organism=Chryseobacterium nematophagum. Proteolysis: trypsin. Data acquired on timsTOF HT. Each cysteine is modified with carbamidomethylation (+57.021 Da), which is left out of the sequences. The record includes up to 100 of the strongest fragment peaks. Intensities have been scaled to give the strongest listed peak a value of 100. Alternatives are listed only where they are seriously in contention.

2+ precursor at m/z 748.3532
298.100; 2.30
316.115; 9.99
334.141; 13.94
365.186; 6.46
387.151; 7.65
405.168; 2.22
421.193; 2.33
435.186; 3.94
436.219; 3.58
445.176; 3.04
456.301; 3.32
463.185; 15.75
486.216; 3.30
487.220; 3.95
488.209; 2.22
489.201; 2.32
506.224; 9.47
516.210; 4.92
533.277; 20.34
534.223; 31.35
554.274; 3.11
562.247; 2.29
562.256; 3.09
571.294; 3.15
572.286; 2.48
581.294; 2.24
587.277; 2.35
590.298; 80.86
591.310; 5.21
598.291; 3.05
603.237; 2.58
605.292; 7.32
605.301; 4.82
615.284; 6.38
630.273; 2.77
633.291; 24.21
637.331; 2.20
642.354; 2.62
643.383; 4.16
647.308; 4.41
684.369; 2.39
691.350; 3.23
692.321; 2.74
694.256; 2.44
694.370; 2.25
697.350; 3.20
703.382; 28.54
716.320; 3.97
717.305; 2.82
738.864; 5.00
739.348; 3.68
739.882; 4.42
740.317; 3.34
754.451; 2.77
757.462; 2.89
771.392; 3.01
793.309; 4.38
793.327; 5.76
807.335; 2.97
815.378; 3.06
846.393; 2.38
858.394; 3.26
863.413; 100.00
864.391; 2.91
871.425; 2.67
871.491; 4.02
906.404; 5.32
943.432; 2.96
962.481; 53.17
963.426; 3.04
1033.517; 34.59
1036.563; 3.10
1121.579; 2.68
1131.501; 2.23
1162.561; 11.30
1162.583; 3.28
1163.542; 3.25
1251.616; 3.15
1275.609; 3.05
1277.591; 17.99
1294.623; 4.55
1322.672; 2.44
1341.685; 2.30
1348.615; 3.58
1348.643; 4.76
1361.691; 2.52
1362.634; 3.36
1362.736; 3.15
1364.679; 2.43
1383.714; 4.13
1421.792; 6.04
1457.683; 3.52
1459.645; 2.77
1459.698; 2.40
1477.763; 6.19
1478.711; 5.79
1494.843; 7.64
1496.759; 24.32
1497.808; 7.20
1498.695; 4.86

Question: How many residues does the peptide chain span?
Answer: The peptide has 14 residues.

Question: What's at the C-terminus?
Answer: K, that is, lysine.

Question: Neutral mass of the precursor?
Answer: That works out to 1494.692 Da: (m/z − 1.00728) × 2.

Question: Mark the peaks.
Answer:
| m/z | ion |
|---|---|
| 365.186 | y3 |
| 436.219 | y4 |
| 533.277 | y5 |
| 590.298 | y6 |
| 703.382 | y7 |
| 863.413 | y8 |
| 962.481 | y9 |
| 1033.517 | y10 |
| 1162.561 | y11 |
| 1277.591 | y12 |
| 1348.615 | y13 |
| 334.141 | b3 |
| 463.185 | b4 |
| 534.223 | b5 |
| 633.291 | b6 |
| 793.327 | b7 |
| 906.404 | b8 |
| 963.426 | b9 |
| 572.286 | y6-H2O |
| 846.393 | y8-NH3 |
| 445.176 | b4-H2O |
| 516.210 | b5-H2O |
| 615.284 | b6-H2O |
| 435.186 | a4 |
| 506.224 | a5 |
| 605.292 | a6 |
| 739.348 | precursor-H2O++ |
| 316.115 | internal-ADE |
| 387.151 | internal-ADEA |

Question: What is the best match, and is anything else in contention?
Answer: FADEAVCIGPAMSK (0.99)

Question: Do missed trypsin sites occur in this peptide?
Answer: No site was missed.

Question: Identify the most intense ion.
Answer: The annotation at m/z 863.413 is y8, which stands for the last 8 residues (CIGPAMSK), charge 1+.